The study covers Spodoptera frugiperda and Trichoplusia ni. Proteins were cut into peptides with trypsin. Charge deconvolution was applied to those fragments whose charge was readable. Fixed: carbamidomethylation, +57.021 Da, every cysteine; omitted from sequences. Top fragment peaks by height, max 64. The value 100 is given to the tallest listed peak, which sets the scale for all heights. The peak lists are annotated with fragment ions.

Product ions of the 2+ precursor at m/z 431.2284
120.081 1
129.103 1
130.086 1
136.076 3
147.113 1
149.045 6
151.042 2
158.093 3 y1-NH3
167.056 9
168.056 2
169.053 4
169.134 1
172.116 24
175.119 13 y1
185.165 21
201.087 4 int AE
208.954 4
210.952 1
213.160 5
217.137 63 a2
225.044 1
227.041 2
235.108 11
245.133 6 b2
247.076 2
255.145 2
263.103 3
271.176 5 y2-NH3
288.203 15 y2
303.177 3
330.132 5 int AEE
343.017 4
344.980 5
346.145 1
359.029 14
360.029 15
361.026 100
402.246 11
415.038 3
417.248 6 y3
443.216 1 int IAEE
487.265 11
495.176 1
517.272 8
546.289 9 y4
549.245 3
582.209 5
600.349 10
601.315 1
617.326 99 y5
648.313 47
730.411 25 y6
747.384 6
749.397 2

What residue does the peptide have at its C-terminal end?
R = arginine.

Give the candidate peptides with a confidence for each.
MIAEEIR
Confidence: 0.99